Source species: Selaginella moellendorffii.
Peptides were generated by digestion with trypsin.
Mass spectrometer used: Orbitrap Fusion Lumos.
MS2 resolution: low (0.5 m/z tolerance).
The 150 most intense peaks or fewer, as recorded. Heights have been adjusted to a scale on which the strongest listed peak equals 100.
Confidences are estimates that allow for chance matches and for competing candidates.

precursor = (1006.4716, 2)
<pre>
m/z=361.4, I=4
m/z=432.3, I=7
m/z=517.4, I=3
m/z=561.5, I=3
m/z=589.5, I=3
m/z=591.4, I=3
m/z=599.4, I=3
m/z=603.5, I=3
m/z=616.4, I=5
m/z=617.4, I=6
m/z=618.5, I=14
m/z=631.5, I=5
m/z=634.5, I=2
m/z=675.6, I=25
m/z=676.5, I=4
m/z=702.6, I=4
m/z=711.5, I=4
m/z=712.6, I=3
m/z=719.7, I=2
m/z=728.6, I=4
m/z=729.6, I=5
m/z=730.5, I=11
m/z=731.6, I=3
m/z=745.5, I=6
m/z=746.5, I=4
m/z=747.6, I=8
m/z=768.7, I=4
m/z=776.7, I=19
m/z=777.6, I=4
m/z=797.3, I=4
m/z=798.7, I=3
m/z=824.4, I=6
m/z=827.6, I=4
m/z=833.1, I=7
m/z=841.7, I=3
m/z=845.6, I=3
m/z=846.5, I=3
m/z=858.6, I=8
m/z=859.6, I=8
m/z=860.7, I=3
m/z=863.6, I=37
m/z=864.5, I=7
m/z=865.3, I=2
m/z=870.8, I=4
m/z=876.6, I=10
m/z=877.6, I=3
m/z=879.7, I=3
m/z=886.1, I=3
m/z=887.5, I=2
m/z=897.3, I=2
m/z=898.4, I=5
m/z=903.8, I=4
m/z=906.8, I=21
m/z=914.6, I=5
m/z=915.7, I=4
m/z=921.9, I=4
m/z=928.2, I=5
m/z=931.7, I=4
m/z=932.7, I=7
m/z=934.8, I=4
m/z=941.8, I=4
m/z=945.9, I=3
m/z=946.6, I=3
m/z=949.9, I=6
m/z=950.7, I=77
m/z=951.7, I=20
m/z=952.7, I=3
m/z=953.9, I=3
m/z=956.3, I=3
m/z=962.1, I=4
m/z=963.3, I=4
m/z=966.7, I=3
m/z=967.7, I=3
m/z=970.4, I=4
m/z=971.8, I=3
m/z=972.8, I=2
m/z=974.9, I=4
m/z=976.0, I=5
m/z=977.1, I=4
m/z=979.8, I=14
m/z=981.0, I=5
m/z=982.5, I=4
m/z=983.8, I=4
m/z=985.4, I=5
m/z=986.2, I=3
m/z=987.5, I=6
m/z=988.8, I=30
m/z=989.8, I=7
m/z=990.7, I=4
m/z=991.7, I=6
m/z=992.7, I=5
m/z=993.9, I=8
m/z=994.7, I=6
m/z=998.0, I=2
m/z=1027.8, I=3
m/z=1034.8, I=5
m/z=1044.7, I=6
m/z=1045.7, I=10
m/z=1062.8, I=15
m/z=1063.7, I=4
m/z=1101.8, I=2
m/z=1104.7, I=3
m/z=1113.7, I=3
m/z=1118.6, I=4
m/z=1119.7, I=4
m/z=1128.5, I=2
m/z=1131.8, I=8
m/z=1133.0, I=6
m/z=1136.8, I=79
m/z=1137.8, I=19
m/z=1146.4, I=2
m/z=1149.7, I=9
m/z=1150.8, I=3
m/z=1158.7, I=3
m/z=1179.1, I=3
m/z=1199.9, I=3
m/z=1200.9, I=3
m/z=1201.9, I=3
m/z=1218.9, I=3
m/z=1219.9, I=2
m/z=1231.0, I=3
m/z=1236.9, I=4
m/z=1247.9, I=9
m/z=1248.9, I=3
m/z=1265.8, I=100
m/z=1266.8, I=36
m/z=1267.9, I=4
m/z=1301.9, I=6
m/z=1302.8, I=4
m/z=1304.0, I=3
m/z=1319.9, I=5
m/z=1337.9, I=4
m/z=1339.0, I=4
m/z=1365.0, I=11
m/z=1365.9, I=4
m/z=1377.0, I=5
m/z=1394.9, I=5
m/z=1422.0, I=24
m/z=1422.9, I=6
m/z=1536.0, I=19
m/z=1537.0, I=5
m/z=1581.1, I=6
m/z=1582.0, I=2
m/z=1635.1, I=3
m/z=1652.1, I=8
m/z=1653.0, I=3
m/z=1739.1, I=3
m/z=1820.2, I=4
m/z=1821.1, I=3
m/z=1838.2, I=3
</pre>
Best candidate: ISFENGVEWSSTGGEASVR
Reliability: high
Other candidates: nothing close
Modified residues: none
Calculated mass: 2010.9283 Da
Mass error: +0.2 ppm
Intensity explained: 60%
Bond coverage: 13 of 18
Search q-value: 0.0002
Precursor neutral mass: 2010.929 Da
Residues whose order the peaks leave open: I1-S2, F3-E4, E15-A16, S17-R19
What each peak is: 361.4 (y3), 561.5 (y5), 591.4 (b5), 618.5 (y6), 631.5 (b6-NH3), 675.6 (y7), 676.5 (y7 M+1), 719.7 (a7), 729.6 (b7-H2O), 730.5 (b7-NH3), 731.6 (b7-NH3 M+1), 747.6 (b7), 776.7 (y8), 777.6 (y8 M+1), 845.6 (y9-H2O), 858.6 (b8-H2O), 863.6 (y9), 864.5 (y9 M+1), 876.6 (b8), 877.6 (b8 M+1), 906.8 (y17++), 932.7 (y10-H2O), 950.7 (y10), 951.7 (y10 M+1), 1044.7 (b9-H2O), 1045.7 (b9-NH3), 1062.8 (b9), 1063.7 (b9 M+1), 1136.8 (y11), 1137.8 (y11 M+1), 1149.7 (b10), 1150.8 (b10 M+1), 1218.9 (b11-H2O), 1219.9 (b11-H2O M+1), 1247.9 (y12-H2O), 1265.8 (y12), 1266.8 (y12 M+1), 1319.9 (b12-H2O), 1337.9 (b12), 1339.0 (b12 M+1), 1365.0 (y13), 1365.9 (y13 M+1), 1394.9 (b13), 1422.0 (y14), 1422.9 (y14 M+1), 1536.0 (y15), 1537.0 (y15 M+1)